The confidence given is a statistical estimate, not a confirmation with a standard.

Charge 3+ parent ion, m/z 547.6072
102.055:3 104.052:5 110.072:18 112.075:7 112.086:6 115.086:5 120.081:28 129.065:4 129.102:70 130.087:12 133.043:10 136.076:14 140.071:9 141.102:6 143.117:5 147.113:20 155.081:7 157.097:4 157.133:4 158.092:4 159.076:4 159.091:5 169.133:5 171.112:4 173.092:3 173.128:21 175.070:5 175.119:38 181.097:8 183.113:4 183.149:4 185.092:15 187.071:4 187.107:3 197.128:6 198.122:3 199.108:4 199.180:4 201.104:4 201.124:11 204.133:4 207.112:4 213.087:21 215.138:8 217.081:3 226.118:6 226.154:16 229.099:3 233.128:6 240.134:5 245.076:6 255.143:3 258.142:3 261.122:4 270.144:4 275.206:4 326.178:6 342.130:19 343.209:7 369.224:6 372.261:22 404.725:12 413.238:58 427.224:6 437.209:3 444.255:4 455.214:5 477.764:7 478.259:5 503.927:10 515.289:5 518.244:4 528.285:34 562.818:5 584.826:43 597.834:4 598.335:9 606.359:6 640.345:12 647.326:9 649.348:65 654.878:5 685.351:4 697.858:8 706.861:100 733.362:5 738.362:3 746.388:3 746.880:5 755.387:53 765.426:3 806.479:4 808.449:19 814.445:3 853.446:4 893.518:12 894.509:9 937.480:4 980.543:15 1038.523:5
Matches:
1. MPDELTEPGRATPAR (99%)
Modified residues: none
Elemental formula: C68H113N21O24S
Theoretical neutral mass: 1639.7988 Da
Bond coverage: 11 of 14
Neutral mass: 1639.800 Da
Order not shown by the fragments: P8-R10, P13-A14
Ion assignments:
102.06	E immonium
104.05	M immonium
112.09	R-NH3 immonium
155.08	internal PG
158.09	y1-NH3
171.11	internal TP-CO
173.09	internal AT
175.12	y1
181.10	internal TP-H2O
185.09	internal PD-CO
197.13	internal LT-H2O
199.11	internal TP
201.10	a2
213.09	internal PD
215.14	internal LT
217.08	internal DE-CO
229.10	b2
245.08	internal DE
270.14	internal ATP
326.18	y3-NH3
342.13	internal PDE
343.21	y3
404.73	y8-NH3^2
413.24	y8^2
444.26	y4
455.21	internal PDEL
477.76	y9^2
503.93	y14^3
515.29	y5
528.29	y10^2
584.83	y11^2
640.35	y12-H2O^2
649.35	y12^2
697.86	y13-H2O^2
706.86	y13^2
746.39	y14-H2O^2
746.88	y14-NH3^2
755.39	y14^2
808.45	y8-NH3
937.48	y9-NH3

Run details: The experiment used HCD for fragmentation. The sample consists of synthetic peptides.